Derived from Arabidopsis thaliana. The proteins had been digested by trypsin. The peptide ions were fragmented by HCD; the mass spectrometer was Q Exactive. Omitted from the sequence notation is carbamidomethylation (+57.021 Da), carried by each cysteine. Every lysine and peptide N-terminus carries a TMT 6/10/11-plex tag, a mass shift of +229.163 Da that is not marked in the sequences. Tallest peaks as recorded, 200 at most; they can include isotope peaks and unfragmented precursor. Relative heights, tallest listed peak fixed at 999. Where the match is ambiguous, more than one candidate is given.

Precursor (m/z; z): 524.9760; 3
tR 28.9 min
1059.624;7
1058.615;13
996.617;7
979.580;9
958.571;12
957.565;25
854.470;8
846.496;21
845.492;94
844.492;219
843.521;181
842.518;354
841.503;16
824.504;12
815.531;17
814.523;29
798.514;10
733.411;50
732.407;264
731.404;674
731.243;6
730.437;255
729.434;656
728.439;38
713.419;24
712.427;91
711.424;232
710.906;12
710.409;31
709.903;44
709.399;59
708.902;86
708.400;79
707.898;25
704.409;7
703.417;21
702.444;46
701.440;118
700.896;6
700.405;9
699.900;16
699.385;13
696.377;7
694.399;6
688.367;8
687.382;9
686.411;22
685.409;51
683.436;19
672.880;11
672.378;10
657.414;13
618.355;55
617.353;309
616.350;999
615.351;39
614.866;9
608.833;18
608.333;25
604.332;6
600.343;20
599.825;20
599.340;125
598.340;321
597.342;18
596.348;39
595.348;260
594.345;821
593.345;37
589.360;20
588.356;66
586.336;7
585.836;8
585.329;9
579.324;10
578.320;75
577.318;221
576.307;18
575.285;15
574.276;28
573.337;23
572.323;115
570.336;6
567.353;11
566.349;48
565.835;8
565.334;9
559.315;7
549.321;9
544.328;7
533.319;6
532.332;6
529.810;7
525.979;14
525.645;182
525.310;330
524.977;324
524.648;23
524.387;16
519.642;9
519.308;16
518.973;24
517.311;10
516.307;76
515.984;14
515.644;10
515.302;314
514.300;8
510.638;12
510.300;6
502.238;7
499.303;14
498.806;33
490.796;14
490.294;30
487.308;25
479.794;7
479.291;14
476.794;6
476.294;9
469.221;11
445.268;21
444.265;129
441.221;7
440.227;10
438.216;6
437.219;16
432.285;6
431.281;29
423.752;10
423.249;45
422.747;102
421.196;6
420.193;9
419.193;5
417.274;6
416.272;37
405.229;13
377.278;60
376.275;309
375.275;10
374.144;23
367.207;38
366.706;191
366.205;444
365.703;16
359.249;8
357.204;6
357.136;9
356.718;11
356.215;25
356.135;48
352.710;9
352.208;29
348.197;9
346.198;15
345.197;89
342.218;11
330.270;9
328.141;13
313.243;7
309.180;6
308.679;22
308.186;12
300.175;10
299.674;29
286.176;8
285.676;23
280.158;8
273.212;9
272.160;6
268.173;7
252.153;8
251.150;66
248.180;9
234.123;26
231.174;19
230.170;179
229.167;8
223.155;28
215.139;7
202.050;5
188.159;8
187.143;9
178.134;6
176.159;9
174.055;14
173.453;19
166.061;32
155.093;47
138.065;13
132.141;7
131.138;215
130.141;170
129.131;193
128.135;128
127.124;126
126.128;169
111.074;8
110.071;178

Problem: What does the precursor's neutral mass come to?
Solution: 1571.906 Da, the result of (m/z minus 1.00728) times 3.

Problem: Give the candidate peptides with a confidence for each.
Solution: DVATILHW(+31.99)K, 0.90

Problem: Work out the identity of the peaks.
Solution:
* 376.28 = y1
* 594.35 = y2
* 731.40 = y3
* 366.21 = y3++
* 844.49 = y4
* 422.75 = y4++
* 957.57 = y5
* 479.29 = y5++
* 1058.62 = y6
* 529.81 = y6++
* 565.33 = y7++
* 614.87 = y8++
* 345.20 = b1
* 444.27 = b2
* 515.30 = b3
* 616.35 = b4
* 729.43 = b5
* 842.52 = b6
* 979.58 = b7
* 490.29 = b7++
* 359.25 = y1-NH3
* 577.32 = y2-NH3
* 598.34 = b4-H2O
* 711.42 = b5-H2O
* 824.50 = b6-H2O
* 416.27 = a2
* 487.31 = a3
* 588.36 = a4
* 701.44 = a5
* 814.52 = a6
* 518.97 = p-H2O+++
* 524.98 = p+++
* 187.14 = internal TI-CO
* 215.14 = internal TI
* 223.16 = internal LH-CO
* 251.15 = internal LH
* 272.16 = internal VAT
* 286.18 = internal ATI
* 328.14 = internal HW(+31.99)-CO
* 356.14 = internal HW(+31.99)
* 469.22 = internal LHW(+31.99)
* 110.07 = imm H
* 230.17 = cleaved tag
* 126.13 = reporter ion
* 127.12 = reporter ion
* 128.14 = reporter ion
* 129.13 = reporter ion
* 130.14 = reporter ion
* 131.14 = reporter ion
* 111.07 = imm H isotope
* 132.14 = reporter ion isotope
* 231.17 = cleaved tag isotope
* 252.15 = internal LH isotope
* 346.20 = b1 isotope
* 357.14 = internal HW(+31.99) isotope
* 366.71 = y3++ isotope
* 367.21 = y3++ 2nd isotope
* 377.28 = y1 isotope
* 417.27 = a2 isotope
* 423.25 = y4++ isotope
* 423.75 = y4++ 2nd isotope
* 445.27 = b2 isotope
* 479.79 = y5++ isotope
* 490.80 = b7++ isotope
* 516.31 = b3 isotope
* 517.31 = b3 2nd isotope
* 519.31 = p-H2O+++ isotope
* 519.64 = p-H2O+++ 2nd isotope
* 525.31 = p+++ isotope
* 525.65 = p+++ 2nd isotope
* 525.98 = p+++ 3rd isotope
* 565.84 = y7++ isotope
* 578.32 = y2-NH3 isotope
* 579.32 = y2-NH3 2nd isotope
* 589.36 = a4 isotope
* 595.35 = y2 isotope
* 596.35 = y2 2nd isotope
* 599.34 = b4-H2O isotope
* 600.34 = b4-H2O 2nd isotope
* 617.35 = b4 isotope
* 618.36 = b4 2nd isotope
* 702.44 = a5 isotope
* 712.43 = b5-H2O isotope
* 730.44 = b5 isotope
* 732.41 = y3 isotope
* 733.41 = y3 2nd isotope
* 815.53 = a6 isotope
* 843.52 = b6 isotope
* 845.49 = y4 isotope
* 846.50 = y4 2nd isotope
* 958.57 = y5 isotope
* 1059.62 = y6 isotope

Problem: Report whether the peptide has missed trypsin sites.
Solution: No missed cleavages.

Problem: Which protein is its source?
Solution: Beta carbonic anhydrase 1, chloroplastic (BCA1, P27140), residues 338 to 346.